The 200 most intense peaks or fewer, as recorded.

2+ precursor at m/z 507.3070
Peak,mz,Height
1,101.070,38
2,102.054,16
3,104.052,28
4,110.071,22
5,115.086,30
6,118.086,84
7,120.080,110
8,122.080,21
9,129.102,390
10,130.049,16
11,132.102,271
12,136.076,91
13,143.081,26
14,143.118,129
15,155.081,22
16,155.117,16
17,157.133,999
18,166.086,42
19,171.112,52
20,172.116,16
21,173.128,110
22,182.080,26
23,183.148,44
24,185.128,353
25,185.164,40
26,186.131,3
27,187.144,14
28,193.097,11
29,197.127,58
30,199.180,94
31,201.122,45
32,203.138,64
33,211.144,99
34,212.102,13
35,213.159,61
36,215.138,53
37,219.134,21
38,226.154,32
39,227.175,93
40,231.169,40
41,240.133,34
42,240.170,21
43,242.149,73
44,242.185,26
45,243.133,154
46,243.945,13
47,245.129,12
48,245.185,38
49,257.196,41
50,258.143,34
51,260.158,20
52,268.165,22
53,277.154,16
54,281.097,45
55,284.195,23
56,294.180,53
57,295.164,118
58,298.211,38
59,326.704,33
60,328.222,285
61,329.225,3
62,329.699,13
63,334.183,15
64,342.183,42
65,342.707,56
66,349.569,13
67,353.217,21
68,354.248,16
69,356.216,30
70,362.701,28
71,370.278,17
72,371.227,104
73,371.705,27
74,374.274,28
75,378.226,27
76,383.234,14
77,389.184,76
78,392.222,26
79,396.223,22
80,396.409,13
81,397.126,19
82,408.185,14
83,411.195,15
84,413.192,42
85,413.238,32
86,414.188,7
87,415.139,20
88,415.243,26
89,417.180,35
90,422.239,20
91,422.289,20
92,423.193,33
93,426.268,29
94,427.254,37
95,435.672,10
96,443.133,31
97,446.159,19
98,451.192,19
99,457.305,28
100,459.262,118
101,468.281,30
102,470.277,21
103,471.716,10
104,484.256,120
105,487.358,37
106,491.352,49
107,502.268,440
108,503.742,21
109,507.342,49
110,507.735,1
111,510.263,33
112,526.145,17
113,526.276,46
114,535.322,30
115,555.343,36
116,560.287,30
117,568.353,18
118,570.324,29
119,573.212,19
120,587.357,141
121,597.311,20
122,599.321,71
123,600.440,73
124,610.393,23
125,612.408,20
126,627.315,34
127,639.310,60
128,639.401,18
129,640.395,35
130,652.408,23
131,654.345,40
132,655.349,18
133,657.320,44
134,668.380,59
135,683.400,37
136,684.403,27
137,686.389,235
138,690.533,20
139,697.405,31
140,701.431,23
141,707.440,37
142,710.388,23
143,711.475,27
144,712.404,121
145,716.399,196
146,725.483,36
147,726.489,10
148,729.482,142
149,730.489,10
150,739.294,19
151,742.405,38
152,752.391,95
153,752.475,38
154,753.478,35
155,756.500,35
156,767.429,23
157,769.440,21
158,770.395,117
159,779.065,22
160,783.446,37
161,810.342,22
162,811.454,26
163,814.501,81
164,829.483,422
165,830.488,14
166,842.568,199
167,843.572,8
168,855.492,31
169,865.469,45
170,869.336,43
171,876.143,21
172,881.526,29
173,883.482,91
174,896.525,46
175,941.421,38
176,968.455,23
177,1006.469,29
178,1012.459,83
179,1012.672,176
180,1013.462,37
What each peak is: 157.13 -> a2 | 502.27 -> int LEKM | 829.48 -> y7 | 185.13 -> b2 | 328.22 -> y3 | 686.39 -> b6 | 716.40 -> y6 | 587.36 -> y5 | 459.26 -> y4 | 371.23 -> int LEK | 118.09 -> y1 | 389.18 -> int EKM | 213.16 -> y2-H2O | 668.38 -> b6-H2O | 294.18 -> y5++ | 896.53 -> b8 | 342.18 -> int MPL | 231.17 -> y2 | 298.21 -> b3 | 783.45 -> b7 | 427.25 -> b4 | 555.34 -> b5 | 356.22 -> int ILE | 104.05 -> imm M | 415.24 -> y7++ | 392.22 -> b7++ | 470.28 -> int KMPL | 353.22 -> int LEK-H2O | 102.05 -> imm E | 830.49 -> y7 isotope | 329.23 -> y3 isotope | 186.13 -> b2 isotope
Top hit: AILEKMPLV
Conf.: 99%
Error: +0.4 ppm
Bonds covered: 7 of 8

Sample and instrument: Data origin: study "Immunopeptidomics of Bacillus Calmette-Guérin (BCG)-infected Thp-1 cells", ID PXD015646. Sample conditions: organism: Homo sapiens infected with Mycobacterium bovis BCG; strain: THP-1; material: macrophage-like cells (PMA-differentiated); treatment: infection with BCG-GFP; extract: HLA class I-bound peptides (W6/32 immunoprecipitation); fraction: pooled odd HPLC fractions. Protease treatment was omitted before the peptides were measured. Instrument | Orbitrap Fusion Lumos.